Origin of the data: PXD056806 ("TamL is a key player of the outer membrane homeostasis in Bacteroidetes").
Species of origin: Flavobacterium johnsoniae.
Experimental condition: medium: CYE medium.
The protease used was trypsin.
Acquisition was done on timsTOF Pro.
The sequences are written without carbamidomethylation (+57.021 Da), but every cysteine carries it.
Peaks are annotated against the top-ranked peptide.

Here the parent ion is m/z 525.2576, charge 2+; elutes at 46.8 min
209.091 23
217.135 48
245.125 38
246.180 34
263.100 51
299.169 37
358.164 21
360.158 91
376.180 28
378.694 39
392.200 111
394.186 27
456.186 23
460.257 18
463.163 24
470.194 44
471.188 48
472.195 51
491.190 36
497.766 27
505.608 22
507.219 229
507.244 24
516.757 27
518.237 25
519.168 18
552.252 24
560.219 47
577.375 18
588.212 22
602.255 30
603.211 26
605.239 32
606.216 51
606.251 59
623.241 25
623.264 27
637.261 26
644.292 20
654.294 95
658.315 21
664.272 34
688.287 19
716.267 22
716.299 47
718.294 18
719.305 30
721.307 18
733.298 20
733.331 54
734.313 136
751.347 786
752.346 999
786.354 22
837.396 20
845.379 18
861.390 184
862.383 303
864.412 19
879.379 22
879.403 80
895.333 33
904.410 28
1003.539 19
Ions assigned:
299.169 b3
360.158 internal PFD
376.180 y6++
392.200 y3
507.219 y4
605.239 internal PFDMN
637.261 y5-NH3
654.294 y5
658.315 b6
733.331 y6-H2O
734.313 y6-NH3
751.347 y6
861.390 y7-H2O
862.383 y7-NH3
879.403 y7
Ranking:
  GLQPFDMNK (near certain, 99%)
Formula: C46H72N12O14S
Theoretical neutral mass: 1048.5012 Da
Precursor error: -0.5 ppm
Bonds covered: 5 of 8
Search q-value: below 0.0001
Protein match: Copper-containing nitrite reductase (SAMN05444388_105164, A0A1M5NZE9)
Organism: Flavobacterium johnsoniae
Measured neutral mass: 1048.501 Da